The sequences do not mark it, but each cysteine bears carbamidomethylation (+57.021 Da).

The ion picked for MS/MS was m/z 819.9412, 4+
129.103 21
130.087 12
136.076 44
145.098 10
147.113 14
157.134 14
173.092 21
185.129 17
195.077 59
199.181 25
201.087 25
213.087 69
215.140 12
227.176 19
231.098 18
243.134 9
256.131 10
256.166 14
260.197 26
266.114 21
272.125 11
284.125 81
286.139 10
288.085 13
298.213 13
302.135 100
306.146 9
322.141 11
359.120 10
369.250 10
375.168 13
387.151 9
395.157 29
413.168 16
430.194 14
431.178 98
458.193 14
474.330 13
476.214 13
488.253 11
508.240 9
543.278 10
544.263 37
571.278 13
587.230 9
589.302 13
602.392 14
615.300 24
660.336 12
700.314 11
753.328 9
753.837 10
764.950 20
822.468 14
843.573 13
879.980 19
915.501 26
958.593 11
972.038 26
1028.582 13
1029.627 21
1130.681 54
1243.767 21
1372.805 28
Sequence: [Acetyl]-STAELATSYAALILADDGVEITADKIQTIIK
Confidence in the match: almost certain, 99%
Could also be: -
Mods: acetylation on the N-terminus
Chemical formula: C145H242N34O51
Precursor mass error: -1.0 ppm
Explained intensity: 80%
Bond coverage: 21 of 30
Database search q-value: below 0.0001
From protein: Large ribosomal subunit protein P1 (NCU08960, Q7S796)
Protein's organism: Neurospora crassa
Observed mass: 3275.736 Da
Identified fragments:
147.11 → y1
260.20 → y2
474.33 → y4
602.39 → y5
843.57 → y7
958.59 → y8
1029.63 → y9
1130.68 → y10
1243.77 → y11
1372.81 → y12
764.95 → y14^2
822.47 → y15^2
879.98 → y16^2
915.50 → y17^2
972.04 → y18^2
1028.58 → y19^2
231.10 → b2
302.14 → b3
431.18 → b4
544.26 → b5
615.30 → b6
129.10 → y1-18
130.09 → y1-17
213.09 → b2-18
284.13 → b3-18
413.17 → b4-18
145.10 → internal TA-28
157.13 → internal LA-28
173.09 → internal TA
185.13 → internal LA
199.18 → internal LI-28
201.09 → internal AE
215.14 → internal IT
227.18 → internal LI
243.13 → internal EL
256.17 → internal AAL
272.13 → internal DGV
286.14 → internal GVE
288.09 → internal DDG
298.21 → internal ALI
306.15 → internal YAA
322.14 → internal SYA
359.12 → internal ADDG
369.25 → internal AALI
387.15 → internal DDGV
136.08 → immonium Y

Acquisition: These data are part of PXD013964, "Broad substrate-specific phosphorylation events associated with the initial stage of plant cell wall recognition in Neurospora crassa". This one is from Neurospora crassa. Conditions of this sample: strain: FGSC 2489; genotype: wild type; medium: Vogel's salts, pre-grown on 2% sucrose; treatment: cellobiose; dose: 0.5%; time: 2 minute. Peptides were generated by digestion with trypsin. Run on Q Exactive.